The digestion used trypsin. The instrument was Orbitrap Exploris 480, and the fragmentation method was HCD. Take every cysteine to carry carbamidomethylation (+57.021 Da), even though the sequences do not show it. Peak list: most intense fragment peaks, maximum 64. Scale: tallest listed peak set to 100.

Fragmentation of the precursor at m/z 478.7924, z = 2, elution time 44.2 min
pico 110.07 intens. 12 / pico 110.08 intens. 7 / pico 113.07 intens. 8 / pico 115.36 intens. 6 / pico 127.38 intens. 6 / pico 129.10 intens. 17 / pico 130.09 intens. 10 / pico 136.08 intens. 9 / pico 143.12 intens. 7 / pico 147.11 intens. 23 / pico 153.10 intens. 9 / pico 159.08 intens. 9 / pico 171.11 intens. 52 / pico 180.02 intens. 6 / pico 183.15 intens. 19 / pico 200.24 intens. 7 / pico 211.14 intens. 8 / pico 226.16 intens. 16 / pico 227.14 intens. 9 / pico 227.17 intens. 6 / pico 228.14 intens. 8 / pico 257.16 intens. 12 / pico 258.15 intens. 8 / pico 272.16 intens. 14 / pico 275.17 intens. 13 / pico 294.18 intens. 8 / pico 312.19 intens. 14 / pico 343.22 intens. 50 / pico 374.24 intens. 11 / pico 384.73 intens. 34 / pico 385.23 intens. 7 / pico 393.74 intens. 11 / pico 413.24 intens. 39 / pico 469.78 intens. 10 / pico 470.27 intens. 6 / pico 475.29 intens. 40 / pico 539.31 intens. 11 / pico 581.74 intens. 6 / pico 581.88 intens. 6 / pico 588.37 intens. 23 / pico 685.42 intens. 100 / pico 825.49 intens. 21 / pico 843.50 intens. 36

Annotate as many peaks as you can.
147.11,y1 +K
275.17,y2 +Q
374.24,y3 +V
475.29,y4 +T
588.37,y5 +I
685.42,y6 +P
343.22,y6++
393.74,y7++ +T
843.50,y8 +G
171.11,b2 +IG
272.16,b3 +T
129.10,y1-H2O
130.09,y1-NH3
257.16,y2-H2O
258.15,y2-NH3
384.73,y7-H2O++
385.23,y7-NH3++
825.49,y8-H2O
413.24,y8-H2O++
153.10,b2-H2O
143.12,a2
469.78,parent-H2O++
159.08,internal GT
183.15,internal PI-CO
211.14,internal PI
228.14,internal VQ
294.18,internal TPI-H2O
312.19,internal TPI

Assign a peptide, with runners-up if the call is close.
IGTPITVQK, 99%

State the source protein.
Eukaryotic translation initiation factor 5B (RvY_08352-1, A0A1D1V5I5, Ramazzottius varieornatus), residues 1090 to 1098.